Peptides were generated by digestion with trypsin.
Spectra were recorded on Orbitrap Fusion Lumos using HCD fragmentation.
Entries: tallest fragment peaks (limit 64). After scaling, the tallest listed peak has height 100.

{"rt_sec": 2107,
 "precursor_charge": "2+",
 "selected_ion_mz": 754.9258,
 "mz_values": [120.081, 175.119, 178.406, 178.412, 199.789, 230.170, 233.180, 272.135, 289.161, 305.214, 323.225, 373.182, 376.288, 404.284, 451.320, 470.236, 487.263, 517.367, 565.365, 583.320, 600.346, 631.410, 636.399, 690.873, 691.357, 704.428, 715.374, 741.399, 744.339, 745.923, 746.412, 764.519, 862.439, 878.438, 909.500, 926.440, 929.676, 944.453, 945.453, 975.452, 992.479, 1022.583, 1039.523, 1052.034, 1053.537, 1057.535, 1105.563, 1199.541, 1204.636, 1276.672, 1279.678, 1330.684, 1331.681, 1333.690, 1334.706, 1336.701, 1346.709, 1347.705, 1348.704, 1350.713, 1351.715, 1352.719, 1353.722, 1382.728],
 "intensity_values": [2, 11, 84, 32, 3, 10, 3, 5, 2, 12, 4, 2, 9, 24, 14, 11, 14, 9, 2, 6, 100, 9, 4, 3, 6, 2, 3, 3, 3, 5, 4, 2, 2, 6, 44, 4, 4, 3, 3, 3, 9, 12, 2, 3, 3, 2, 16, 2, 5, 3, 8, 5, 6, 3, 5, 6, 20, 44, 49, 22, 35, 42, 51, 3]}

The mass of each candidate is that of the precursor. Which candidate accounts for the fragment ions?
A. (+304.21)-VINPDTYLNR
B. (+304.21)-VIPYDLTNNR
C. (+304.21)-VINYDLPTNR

Answer: C ((+304.21)-VINYDLPTNR). Matched b and y ion counts: 9 for A, 7 for B and 13 for C.

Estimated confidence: near certain, 99%
Assigned peaks: 600.346 = y5, 909.500 = b5, 404.284 = b1, 1105.563 = y9, 487.263 = y4, 1022.583 = b6, 305.214 = whole tag, 470.236 = y4-NH3, 175.119 = y1, 992.479 = y8, 517.367 = b2, 376.288 = a1, 631.410 = b3, 583.320 = y5-NH3, 878.438 = y7, 745.923 = parent-H2O++, 272.135 = y2-NH3, 746.412 = parent-NH3++, 715.374 = y6, 975.452 = y8-NH3, 373.182 = y3-NH3, 289.161 = y2